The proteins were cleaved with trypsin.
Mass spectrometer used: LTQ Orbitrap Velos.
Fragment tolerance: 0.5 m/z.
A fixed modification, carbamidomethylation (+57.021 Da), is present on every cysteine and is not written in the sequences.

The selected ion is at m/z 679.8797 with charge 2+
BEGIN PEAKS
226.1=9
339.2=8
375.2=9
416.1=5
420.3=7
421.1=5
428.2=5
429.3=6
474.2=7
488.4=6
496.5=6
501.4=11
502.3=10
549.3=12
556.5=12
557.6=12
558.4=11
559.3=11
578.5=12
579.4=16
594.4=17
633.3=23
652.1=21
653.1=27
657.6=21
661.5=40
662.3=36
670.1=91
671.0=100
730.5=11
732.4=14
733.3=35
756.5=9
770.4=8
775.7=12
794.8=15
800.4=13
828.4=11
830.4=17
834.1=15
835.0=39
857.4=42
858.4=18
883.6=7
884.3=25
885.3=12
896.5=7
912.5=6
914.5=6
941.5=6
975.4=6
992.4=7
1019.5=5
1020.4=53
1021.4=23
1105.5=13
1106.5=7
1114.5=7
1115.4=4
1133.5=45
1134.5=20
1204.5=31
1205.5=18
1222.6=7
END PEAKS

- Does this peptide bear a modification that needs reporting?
  Yes. Modification list: a heavy SILAC label on R1 and a heavy SILAC label on K12.

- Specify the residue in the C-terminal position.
  Lysine, symbol K.

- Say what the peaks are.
  226.1 y2, 1020.4 y9, 800.4 b7, 857.4 b8, 429.3 b8++, 1133.5 b10, 1204.5 b11, 992.4 a9, 1105.5 a10, 671.0 precursor-H2O++, 858.4 b8 isotope, 1021.4 y9 isotope, 1134.5 b10 isotope, 1205.5 b11 isotope

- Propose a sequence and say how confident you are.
  R(+10)ATVNTFGYIAK(+8)
P(correct): 98%